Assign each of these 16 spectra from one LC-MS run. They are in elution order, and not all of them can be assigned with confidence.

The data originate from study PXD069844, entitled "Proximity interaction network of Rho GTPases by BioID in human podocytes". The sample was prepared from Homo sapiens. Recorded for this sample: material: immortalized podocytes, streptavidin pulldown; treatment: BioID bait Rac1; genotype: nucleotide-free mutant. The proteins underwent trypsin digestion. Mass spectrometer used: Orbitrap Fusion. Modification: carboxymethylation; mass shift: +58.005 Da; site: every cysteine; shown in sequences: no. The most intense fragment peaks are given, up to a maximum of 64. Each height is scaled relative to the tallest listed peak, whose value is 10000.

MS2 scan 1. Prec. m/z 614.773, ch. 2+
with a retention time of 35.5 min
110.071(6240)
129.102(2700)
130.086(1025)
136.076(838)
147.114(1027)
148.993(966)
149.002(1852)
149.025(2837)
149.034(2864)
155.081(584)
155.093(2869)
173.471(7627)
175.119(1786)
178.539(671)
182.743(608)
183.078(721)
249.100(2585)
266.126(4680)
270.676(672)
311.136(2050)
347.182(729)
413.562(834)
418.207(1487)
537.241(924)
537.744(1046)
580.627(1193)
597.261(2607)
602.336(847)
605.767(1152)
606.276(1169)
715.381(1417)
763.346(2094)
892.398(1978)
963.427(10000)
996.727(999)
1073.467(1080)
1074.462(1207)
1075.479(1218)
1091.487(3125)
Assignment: HQAECALNER (0.99)
Mods: only the fixed ones; Order taken from the database: A6-L7, N8-E9
Matched peaks: 110.071 imm. H | 175.119 y1 | 249.100 b2-NH3 | 266.126 b2 | 418.207 y3 | 537.241 y9-H2O++ | 537.744 y9-H2O++ isotope | 602.336 y5 | 605.767 p-H2O++ | 763.346 y6 | 892.398 y7 | 963.427 y8 | 1073.467 y9-H2O | 1074.462 y9-NH3 | 1091.487 y9

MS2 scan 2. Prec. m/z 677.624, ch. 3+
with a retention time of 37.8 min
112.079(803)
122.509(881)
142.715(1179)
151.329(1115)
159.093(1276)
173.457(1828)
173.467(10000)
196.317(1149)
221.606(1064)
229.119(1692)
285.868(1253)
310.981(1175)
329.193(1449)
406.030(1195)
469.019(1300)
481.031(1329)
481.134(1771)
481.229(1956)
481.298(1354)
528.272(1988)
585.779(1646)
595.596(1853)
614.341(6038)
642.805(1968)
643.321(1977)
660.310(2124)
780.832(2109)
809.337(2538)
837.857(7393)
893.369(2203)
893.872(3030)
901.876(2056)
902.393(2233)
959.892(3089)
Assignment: LDQGGCDNDRQQGAGEPGR (0.99)
Mods: only the fixed ones; Order taken from the database: L1-D2, C6-D7, R10-Q12, G13-E16, P17-R19
Matched peaks: 229.119 b2 | 329.193 y3 | 528.272 y10++ | 585.779 y11++ | 642.805 y12++ | 643.321 y7 | 780.832 y14++ | 809.337 y15++ | 837.857 y16++ | 893.369 y17-NH3++ | 893.872 y17-NH3++ isotope | 901.876 y17++

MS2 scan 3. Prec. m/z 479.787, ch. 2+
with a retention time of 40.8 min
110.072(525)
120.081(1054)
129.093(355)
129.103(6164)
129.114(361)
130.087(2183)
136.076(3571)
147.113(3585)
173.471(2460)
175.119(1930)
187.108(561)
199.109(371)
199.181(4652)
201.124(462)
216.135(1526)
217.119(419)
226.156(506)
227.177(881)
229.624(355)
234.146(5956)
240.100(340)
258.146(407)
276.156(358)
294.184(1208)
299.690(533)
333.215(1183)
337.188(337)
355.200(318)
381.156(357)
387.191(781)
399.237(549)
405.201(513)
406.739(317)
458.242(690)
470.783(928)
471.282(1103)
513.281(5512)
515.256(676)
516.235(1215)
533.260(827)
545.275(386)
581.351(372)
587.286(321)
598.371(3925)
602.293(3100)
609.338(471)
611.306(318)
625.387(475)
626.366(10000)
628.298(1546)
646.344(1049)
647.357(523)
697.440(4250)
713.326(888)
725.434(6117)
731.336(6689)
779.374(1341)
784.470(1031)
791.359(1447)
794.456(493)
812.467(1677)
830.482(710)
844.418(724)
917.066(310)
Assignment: RLENIVSK (0.99)
Mods: none; Order taken from the database: R1-E3
Matched peaks: 129.103 y1-H2O | 129.114 a1 | 130.087 y1-NH3 | 147.113 y1 | 187.108 int VS | 216.135 y2-H2O | 217.119 y2-NH3 | 234.146 y2 | 333.215 y3 | 399.237 b3 | 406.739 b7++ | 470.783 p-H2O++ | 471.282 p-NH3++ | 513.281 b4 | 598.371 a5 | 609.338 b5-NH3 | 626.366 b5 | 697.440 a6 | 725.434 b6 | 784.470 a7 | 794.456 b7-H2O | 812.467 b7

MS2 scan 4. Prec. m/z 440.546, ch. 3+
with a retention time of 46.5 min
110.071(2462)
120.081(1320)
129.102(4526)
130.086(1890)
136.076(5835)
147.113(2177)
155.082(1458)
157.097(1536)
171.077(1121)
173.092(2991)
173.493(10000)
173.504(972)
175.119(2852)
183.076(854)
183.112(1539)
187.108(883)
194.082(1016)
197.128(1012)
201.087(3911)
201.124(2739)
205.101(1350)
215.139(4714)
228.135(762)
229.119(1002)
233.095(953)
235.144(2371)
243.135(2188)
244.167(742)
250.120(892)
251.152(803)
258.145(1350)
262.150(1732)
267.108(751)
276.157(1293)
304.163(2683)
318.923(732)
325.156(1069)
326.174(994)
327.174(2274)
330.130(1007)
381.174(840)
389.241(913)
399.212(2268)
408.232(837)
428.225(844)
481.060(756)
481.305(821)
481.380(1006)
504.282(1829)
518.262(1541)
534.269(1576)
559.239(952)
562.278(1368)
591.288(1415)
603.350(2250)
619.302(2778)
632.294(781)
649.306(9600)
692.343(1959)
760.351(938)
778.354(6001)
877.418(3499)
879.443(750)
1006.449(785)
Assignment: LEAEVESYHSR (0.99)
Mods: none; Order taken from the database: L1-E2
Matched peaks: 110.071 imm. H | 136.076 imm. Y | 175.119 y1 | 215.139 a2 | 243.135 b2 | 262.150 y2 | 325.156 y5++ | 330.130 int EAE | 399.212 y3 | 562.278 y4 | 649.306 y5 | 760.351 y6-H2O | 778.354 y6 | 877.418 y7 | 1006.449 y8

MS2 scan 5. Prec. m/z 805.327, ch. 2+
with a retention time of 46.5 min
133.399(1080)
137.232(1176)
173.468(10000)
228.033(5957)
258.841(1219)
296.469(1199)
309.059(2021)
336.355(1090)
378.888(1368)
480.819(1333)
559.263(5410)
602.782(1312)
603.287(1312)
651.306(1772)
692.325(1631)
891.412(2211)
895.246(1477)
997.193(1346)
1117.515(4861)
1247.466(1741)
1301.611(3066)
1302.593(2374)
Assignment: CM[+15.9949]PSPEAQSEETAR (0.90)
Mods: oxidation on M2; Order taken from the database: C1-M2, P5-E6, A7-Q8, S9-R14
Matched peaks: 309.059 b2 | 559.263 y10++ | 602.782 y11++ | 603.287 y11++ isotope | 651.306 y12++ | 692.325 y6 | 891.412 y8 | 1117.515 y10 | 1301.611 y12

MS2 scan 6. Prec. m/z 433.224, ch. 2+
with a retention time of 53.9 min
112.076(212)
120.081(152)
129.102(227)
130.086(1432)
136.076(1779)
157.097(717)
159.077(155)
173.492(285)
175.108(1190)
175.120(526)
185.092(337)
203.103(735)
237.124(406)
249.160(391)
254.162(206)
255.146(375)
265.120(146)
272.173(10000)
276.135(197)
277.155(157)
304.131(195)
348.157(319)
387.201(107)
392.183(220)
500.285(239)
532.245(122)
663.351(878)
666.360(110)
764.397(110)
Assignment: TTYLDPR (0.50); else TTYIDPR (0.50)
The I/L forms fit the peaks equally well.
Matched peaks (top candidate): 136.076 imm. Y | 175.108 a2 | 175.120 y1 | 185.092 b2-H2O | 203.103 b2 | 237.124 int TY-CO | 249.160 int YL-CO | 254.162 y2-H2O | 255.146 y2-NH3 | 265.120 int TY | 272.173 y2 | 277.155 int YL | 348.157 b3-H2O | 387.201 y3 | 392.183 int YLD | 500.285 y4 | 663.351 y5 | 764.397 y6

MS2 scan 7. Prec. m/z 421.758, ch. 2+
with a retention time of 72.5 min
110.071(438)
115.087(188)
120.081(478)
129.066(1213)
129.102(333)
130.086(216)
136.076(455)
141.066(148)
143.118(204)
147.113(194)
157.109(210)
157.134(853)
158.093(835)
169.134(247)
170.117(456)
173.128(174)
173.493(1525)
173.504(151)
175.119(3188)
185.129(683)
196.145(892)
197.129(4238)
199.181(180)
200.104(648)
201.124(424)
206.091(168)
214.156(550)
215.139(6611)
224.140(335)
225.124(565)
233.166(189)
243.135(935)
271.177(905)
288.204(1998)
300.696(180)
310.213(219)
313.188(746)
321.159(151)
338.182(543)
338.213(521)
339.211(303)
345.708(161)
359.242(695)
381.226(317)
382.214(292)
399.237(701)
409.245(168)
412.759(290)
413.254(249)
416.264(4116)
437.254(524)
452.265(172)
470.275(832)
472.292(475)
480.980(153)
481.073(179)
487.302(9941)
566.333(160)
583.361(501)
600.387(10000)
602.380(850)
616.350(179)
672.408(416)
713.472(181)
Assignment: EILAQLR (0.99)
Mods: none; Order taken from the database: none
Matched peaks: 157.109 y1-H2O | 157.134 int LA-CO | 158.093 y1-NH3 | 175.119 y1 | 185.129 int LA | 200.104 int AQ | 215.139 a2 | 225.124 b2-H2O | 243.135 b2 | 271.177 y2-NH3 | 288.204 y2 | 300.696 y5++ | 313.188 int LAQ | 338.213 b3-H2O | 399.237 y3-NH3 | 409.245 b4-H2O | 412.759 p-H2O++ | 416.264 y3 | 470.275 y4-NH3 | 487.302 y4 | 583.361 y5-NH3 | 600.387 y5 | 713.472 y6

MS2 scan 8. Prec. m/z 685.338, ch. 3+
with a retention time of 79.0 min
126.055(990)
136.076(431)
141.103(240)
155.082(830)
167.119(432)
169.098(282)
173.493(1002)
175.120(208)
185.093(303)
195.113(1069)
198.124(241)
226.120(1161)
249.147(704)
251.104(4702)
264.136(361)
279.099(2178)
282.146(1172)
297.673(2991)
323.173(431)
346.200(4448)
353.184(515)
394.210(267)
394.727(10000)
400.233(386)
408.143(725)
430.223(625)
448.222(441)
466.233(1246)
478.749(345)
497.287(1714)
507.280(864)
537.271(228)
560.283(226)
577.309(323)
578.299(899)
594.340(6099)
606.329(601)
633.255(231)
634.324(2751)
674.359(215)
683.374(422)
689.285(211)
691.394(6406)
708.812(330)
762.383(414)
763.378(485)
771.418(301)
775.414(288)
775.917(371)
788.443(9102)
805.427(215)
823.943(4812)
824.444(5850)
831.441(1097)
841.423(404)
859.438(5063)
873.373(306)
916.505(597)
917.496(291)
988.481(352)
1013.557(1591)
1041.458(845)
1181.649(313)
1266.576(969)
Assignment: DYEPPSPSPAPGAPPPPPQR (0.99)
Mods: none; Order taken from the database: D1-Y2, P5-S6, P7-S8, P9-A10, G12-A13, P18-Q19
Matched peaks: 136.076 imm. Y | 141.103 int PA-CO | 155.082 int PG | 167.119 int PP-CO | 169.098 int PA | 175.120 y1 | 185.093 int PS | 195.113 int PP | 198.124 int PQ-CO | 226.120 int PQ | 249.147 y4++ | 251.104 a2 | 264.136 int PPS-H2O | 279.099 b2 | 282.146 int PPS | 297.673 y5++ | 323.173 int PPQ | 346.200 y6++ | 353.184 int PSPA | 394.210 int PAPGA | 394.727 y7++ | 400.233 y3 | 408.143 b3 | 466.233 int PPSPS | 497.287 y4 | 507.280 y10++ | 537.271 int PSPSPA | 577.309 y5-NH3 | 594.340 y5 | 683.374 y14++ | 689.285 b6 | 691.394 y6 | 771.418 y7-NH3 | 775.414 y16++ | 775.917 y16++ isotope | 788.443 y7 | 823.943 y17++ | 824.444 y17++ isotope | 873.373 b8 | 916.505 y9 | 1013.557 y10 | 1041.458 b10 | 1181.649 y12 | 1266.576 b13

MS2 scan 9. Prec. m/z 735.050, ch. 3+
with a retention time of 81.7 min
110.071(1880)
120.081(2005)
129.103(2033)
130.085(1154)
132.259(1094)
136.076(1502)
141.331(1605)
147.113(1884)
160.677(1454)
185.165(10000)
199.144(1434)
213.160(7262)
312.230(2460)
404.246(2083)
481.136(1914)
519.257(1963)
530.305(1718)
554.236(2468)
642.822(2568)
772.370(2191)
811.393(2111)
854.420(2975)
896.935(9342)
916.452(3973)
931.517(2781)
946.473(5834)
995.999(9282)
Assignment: VIVVSSESHRFTDINDSLGK (0.90)
Mods: none; Order taken from the database: V1-I2, S5-D16, S17-G19
Matched peaks: 110.071 imm. H | 120.081 imm. F | 129.103 y1-H2O | 130.085 y1-NH3 | 147.113 y1 | 185.165 a2 | 199.144 int VV | 213.160 b2 | 312.230 b3 | 404.246 y4 | 896.935 y16++ | 946.473 y17++ | 995.999 y18++

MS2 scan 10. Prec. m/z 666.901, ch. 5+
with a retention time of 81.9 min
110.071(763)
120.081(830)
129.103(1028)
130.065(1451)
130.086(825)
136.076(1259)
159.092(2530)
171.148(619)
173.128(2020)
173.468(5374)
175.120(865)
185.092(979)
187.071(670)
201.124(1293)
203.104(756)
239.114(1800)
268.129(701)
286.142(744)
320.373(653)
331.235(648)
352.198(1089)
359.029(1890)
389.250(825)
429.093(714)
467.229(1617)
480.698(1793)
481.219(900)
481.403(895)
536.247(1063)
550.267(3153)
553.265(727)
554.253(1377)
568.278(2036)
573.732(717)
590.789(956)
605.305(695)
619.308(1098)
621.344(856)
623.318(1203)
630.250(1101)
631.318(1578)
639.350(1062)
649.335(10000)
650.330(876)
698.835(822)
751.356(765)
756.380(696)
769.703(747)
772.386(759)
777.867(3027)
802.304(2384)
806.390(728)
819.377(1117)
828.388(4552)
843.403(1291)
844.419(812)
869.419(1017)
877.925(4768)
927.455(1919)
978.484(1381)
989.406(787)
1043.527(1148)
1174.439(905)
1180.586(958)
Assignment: GDERDDNWGETTTVVTGTSEHSISHDDLTR (0.90)
Mods: none; Order taken from the database: G1-N7, W8-E10, G17-T18, S19-E20, S22-I23, L28-T29
Matched peaks: 110.071 imm. H | 159.092 imm. W | 175.120 y1 | 389.250 y3 | 467.229 int EHSI | 590.789 y10++ | 619.308 y5 | 698.835 y12++ | 756.380 y6 | 777.867 y14++ | 802.304 b7 | 819.377 y15-H2O++ | 828.388 y15++ | 843.403 y7 | 869.419 y16-NH3++ | 877.925 y16++ | 927.455 y17++ | 1043.527 y9 | 1174.439 b10 | 1180.586 y10

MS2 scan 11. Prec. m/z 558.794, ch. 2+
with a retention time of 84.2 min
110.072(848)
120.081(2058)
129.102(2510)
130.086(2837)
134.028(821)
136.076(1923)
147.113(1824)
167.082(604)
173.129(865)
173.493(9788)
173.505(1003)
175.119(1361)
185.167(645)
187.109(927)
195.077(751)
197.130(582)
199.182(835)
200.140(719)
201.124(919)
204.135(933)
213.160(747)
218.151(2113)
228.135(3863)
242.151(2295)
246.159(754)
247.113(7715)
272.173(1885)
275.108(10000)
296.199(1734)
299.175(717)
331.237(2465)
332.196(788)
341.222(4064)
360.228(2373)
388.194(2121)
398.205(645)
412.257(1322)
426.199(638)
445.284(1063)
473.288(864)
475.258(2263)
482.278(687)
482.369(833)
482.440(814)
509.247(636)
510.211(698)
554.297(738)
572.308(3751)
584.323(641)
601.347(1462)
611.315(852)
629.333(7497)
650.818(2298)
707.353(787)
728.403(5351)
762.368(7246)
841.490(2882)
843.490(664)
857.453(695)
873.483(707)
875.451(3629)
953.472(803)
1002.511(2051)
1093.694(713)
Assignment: AGIICQLNAR (0.90)
Mods: only the fixed ones; Order taken from the database: A1-I3, L7-N8
Matched peaks: 175.119 y1 | 242.151 b3 | 246.159 y2 | 473.288 y4 | 584.323 y5-NH3 | 601.347 y5 | 762.368 y6 | 875.451 y7

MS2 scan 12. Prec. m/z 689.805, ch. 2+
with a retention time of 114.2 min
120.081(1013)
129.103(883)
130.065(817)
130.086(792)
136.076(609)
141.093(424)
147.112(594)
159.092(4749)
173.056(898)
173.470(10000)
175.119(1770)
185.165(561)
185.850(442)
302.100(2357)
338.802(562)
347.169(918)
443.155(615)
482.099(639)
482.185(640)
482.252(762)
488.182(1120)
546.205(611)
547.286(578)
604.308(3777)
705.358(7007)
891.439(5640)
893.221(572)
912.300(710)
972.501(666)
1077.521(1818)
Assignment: DGEWWTGSIGDR (0.99)
Mods: none; Order taken from the database: D1-G2, S8-I9, G10-D11
Matched peaks: 159.092 imm. W | 173.056 b2 | 175.119 y1 | 302.100 b3 | 347.169 y3 | 488.182 b4 | 547.286 y5 | 604.308 y6 | 705.358 y7 | 891.439 y8 | 1077.521 y9

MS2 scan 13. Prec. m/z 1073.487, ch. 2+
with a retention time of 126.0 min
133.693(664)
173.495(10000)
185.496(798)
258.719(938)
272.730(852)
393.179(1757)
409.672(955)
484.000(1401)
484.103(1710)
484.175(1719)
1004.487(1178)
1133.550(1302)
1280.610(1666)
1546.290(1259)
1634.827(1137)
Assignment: TYQVCNVFESSQNNWLR (0.90)
Mods: only the fixed ones; Order taken from the database: T1-Q3, V4-V7, S10-R17
Matched peaks: 393.179 b3 | 1004.487 y8 | 1133.550 y9 | 1280.610 y10

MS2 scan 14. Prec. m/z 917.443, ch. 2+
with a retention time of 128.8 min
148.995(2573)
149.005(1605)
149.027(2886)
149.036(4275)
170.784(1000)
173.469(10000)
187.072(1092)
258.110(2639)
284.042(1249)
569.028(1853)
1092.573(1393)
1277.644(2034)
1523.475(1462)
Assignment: EGALGEADVIECLSLEK (0.60)
Matched peaks: 187.072 b2 | 258.110 b3 | 1277.644 y11

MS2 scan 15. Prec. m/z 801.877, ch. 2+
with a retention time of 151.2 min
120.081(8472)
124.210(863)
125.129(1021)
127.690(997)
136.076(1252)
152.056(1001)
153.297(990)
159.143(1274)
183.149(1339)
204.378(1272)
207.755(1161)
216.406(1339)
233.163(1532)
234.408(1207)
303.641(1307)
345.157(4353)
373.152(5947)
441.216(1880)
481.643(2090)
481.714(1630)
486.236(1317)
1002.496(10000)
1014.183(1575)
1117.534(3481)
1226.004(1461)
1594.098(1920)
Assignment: [-17.0265]-QNFIDPLQNLCEK (0.90)
Mods: cyclisation to pyroglutamate on the N-terminus; Order taken from the database: Q1-F3, P6-K13
Matched peaks: 120.081 imm. F | 345.157 a3 | 373.152 b3 | 486.236 b4 | 1002.496 y8 | 1117.534 y9

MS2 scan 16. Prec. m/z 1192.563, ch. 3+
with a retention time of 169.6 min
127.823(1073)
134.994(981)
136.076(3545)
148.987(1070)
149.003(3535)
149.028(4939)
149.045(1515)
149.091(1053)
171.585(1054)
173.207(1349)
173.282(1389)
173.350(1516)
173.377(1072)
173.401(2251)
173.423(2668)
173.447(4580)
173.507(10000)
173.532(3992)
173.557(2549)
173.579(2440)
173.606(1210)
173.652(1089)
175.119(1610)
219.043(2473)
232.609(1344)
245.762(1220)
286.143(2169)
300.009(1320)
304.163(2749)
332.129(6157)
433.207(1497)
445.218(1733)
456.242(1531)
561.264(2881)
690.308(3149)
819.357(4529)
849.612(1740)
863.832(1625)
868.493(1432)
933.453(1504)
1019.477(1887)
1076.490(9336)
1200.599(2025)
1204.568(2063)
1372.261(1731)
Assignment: CGILPISQESLLLGDVAYYDYQGSLEEQEER (0.90)
Mods: only the fixed ones; Order taken from the database: C1-G2, P5-Y21, S24-L25
Matched peaks: 136.076 imm. Y | 175.119 y1 | 219.043 b2 | 286.143 int LGD | 304.163 y2 | 332.129 b3 | 433.207 y3 | 445.218 b4 | 561.264 y4 | 690.308 y5 | 819.357 y6 | 1019.477 y8 | 1076.490 y9 | 1204.568 y10